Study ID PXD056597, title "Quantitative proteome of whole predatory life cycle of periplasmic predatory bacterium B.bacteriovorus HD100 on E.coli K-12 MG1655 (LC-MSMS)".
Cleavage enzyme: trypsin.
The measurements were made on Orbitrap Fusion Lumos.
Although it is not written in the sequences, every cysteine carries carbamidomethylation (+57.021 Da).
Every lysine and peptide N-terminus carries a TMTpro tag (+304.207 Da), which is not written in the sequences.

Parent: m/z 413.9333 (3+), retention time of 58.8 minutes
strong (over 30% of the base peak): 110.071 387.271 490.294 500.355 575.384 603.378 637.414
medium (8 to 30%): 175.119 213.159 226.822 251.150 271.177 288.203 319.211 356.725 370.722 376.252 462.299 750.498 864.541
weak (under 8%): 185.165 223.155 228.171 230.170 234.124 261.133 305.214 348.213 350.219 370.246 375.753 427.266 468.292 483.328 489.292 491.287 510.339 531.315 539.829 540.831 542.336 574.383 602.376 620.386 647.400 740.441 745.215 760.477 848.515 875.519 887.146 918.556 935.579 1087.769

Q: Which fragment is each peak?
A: 175.119 = y1, 288.203 = y2, 387.271 = y3, 500.355 = y4, 637.414 = y5, 319.211 = y5++, 750.498 = y6, 375.753 = y6++, 864.541 = y7, 376.252 = b1, 490.294 = b2, 603.378 = b3, 740.441 = b4, 370.722 = b4++, 427.266 = b5++, 271.177 = y2-NH3, 370.246 = y3-NH3, 483.328 = y4-NH3, 620.386 = y5-NH3, 462.299 = a2, 575.384 = a3, 185.165 = int. LV-CO, 213.159 = int. LV, 223.155 = int. LH-CO, 251.150 = int. LH, 350.219 = int. HLV, 110.071 = immonium H, 305.214 = cleaved tag

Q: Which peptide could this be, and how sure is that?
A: ANLHLVLR
Match probability: 99%

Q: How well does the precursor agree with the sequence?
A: -0.2 ppm, based on a calculated m/z of 413.9334.

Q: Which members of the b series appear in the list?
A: b1, b2, b3, b4 and b5.

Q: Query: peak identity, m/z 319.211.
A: The ion at m/z 319.211 is y5++, corresponding to the last 5 residues (HLVLR), charge 2+.